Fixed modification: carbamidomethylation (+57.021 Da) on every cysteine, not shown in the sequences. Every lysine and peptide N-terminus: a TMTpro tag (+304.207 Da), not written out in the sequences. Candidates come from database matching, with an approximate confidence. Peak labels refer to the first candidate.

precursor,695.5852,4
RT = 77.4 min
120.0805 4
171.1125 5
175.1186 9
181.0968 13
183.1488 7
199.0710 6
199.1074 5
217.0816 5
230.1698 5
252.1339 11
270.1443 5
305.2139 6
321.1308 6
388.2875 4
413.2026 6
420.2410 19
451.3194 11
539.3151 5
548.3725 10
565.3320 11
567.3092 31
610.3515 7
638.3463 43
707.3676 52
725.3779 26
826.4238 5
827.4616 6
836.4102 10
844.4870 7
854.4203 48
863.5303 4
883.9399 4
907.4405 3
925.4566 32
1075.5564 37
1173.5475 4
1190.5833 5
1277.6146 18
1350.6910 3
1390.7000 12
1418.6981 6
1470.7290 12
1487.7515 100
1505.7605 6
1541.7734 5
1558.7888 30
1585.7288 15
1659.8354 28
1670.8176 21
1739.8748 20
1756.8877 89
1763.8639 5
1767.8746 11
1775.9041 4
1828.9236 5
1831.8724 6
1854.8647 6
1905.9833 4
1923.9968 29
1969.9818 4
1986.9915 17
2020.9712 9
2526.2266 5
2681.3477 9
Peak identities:
- 120.08: imm F
- 171.11: int PT-CO
- 175.12: y1
- 181.10: int PT-H2O
- 199.07: int SE-H2O
- 199.11: int PT
- 217.08: int SE
- 252.13: int APT-H2O
- 270.14: int APT
- 305.21: cleaved tag
- 413.20: int PLSD
- 420.24: b1
- 539.32: a2
- 565.33: y4
- 567.31: b2
- 610.35: a3
- 638.35: b3
- 707.37: b4-H2O
- 725.38: b4
- 826.42: a5
- 836.41: b5-H2O
- 844.49: y7-H3PO4
- 854.42: b5
- 907.44: b6-H2O
- 925.46: b6
- 1075.56: y9-H3PO4
- 1190.58: y10-H3PO4
- 1277.61: y11-H3PO4
- 1390.70: y12-H3PO4
- 1487.75: y13-H3PO4
- 1558.79: y14-H3PO4
- 1585.73: y13
- 1756.89: y16-H3PO4
- 1854.86: y16
Proposed sequence: DFASEAPTAPLSDACPLS[Phospho]PHRR (0.99)
PTMs: phosphorylation on S18; Formula: C110[13C]7H185N32[15N]2O40PS; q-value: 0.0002; Precursor neutral mass: 2778.312 Da

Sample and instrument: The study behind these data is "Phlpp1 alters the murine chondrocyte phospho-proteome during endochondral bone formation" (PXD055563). Taxonomy: Mus musculus. Experimental condition: material: chondrocytes; extract: phosphopeptide enriched (Fe-NTA); fraction: 03. The proteins had been digested by trypsin. Instrument | Orbitrap Fusion Lumos.